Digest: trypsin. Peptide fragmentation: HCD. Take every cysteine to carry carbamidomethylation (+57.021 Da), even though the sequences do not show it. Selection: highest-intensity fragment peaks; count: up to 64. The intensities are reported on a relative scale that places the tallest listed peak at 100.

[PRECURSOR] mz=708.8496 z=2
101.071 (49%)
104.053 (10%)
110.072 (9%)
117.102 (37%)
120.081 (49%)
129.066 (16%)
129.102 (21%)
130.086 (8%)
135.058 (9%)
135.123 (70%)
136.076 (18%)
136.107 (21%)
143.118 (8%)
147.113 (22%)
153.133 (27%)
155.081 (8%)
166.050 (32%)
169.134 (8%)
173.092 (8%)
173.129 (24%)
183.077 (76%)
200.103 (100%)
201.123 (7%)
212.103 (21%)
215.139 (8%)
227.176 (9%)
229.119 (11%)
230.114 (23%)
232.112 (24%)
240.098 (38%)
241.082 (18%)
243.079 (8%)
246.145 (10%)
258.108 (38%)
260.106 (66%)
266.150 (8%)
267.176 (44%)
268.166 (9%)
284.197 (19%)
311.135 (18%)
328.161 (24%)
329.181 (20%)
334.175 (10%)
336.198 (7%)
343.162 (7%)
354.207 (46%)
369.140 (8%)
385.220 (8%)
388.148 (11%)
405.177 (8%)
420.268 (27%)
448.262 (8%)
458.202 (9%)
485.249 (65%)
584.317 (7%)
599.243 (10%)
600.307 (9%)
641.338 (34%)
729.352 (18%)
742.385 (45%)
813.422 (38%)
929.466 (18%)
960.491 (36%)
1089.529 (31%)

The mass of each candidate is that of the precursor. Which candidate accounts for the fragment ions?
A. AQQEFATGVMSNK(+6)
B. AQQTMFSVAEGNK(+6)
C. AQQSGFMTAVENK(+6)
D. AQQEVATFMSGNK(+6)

Which one? A, AQQEFATGVMSNK(+6).

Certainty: very high
Matched peaks: 153.133: y1; 267.176: y2; 354.207: y3; 485.249: y4; 584.317: y5; 641.338: y6; 742.385: y7; 813.422: y8; 960.491: y9; 1089.529: y10; 200.103: b2; 328.161: b3; 135.123: y1-H2O; 136.107: y1-NH3; 336.198: y3-H2O; 183.077: b2-NH3; 311.135: b3-NH3; 155.081: internal AT-H2O; 173.092: internal AT; 212.103: internal ATG-H2O; 230.114: internal ATG; 240.098: internal QE-H2O; 258.108: internal QE; 329.181: internal ATGV; 405.177: internal QEF; 101.071: imm(Q); 104.053: imm(M); 120.081: imm(F)